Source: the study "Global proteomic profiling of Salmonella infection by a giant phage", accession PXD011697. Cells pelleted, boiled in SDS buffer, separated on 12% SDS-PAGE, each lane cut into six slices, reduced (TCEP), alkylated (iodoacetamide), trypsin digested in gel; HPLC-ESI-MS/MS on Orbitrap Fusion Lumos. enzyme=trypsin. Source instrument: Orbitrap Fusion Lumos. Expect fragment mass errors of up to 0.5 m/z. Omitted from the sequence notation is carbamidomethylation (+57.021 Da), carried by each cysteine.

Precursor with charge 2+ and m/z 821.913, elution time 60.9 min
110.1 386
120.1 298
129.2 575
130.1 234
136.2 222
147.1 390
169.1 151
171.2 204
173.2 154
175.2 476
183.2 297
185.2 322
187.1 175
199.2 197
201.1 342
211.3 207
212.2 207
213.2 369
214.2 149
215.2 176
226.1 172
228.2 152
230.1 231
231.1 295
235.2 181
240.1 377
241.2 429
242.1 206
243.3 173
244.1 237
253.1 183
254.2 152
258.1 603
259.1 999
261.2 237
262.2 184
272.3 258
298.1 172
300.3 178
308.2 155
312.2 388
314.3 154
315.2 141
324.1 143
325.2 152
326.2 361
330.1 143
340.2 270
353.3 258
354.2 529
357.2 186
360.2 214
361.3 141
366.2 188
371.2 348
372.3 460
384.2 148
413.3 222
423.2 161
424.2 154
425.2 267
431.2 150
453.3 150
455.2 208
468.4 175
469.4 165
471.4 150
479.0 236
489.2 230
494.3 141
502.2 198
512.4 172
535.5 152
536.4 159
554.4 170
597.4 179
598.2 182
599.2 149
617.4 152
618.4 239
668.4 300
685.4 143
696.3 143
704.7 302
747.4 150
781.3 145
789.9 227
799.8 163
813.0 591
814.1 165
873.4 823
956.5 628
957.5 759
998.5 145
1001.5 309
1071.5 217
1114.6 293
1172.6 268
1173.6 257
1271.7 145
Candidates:
- Q[+0.9840]EIVTDPLEQEVNK (prob. 80%)
- QEIVTDPLEQ[+0.9840]EVNK (prob. 10%)
- QEIVTDPLEQEVNK isolated at M+1 (prob. 5%)
Peak identities, taking the likeliest candidate:
  147.1 y1
  261.2 y2
  360.2 y3
  489.2 y4
  617.4 y5
  956.5 y8
  479.0 y8(2+)
  1071.5 y9
  536.4 y9(2+)
  1172.6 y10
  1271.7 y11
  259.1 b2
  372.3 b3
  471.4 b4
  129.2 y1-18
  244.1 y2-17
  354.2 b3-18
  453.3 b4-18
  554.4 b5-18
  231.1 a2
  813.0 prec-18(2+)